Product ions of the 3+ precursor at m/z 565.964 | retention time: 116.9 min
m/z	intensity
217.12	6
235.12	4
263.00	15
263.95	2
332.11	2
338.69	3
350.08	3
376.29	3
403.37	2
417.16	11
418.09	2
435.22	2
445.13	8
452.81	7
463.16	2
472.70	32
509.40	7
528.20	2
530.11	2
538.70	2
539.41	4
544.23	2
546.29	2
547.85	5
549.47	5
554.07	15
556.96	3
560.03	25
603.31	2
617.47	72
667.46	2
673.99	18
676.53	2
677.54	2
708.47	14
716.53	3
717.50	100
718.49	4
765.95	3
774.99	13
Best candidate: FDSLTDLVEHYK[+229.1629], 99%
Modified residues: a TMT 6/10/11-plex tag on K12
Formula: C75[13C]4H119N16[15N]O24
Monoisotopic mass: 1694.8718 Da
Explained intensity: 83%
Backbone bonds with an ion: 9 of 11
Protein: Tyrosine-protein phosphatase non-receptor type 11 (PTPN11, Q06124)
Protein positions: 187-198
Neutral mass: 1694.870 Da
Assignments:
235.12  a2+
263.00  b2+
332.11  b3-H2O+
338.69  y3++
350.08  b3+
376.29  y1+
445.13  b4-H2O+
452.81  y5++
463.16  b4+
472.70  y10-H2O+++
509.40  y6++
539.41  y2+
560.03  precursor-H2O+++
617.47  y8++
673.99  y9++
676.53  y3+
708.47  y10-H2O++
717.50  y10++
765.95  y11-H2O++
774.99  y11++

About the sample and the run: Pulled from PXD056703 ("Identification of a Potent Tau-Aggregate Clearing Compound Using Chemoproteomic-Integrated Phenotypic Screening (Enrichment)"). Biological source: Homo sapiens. The sample: strain: SH-SY5Y; material: cell lysate; extract: streptavidin enrichment of probe-labelled proteins. Proteins were digested with trypsin. The instrument was Orbitrap Fusion Lumos, and the fragmentation method was CID. Low-resolution MS/MS; allow 0.5 m/z on fragment masses.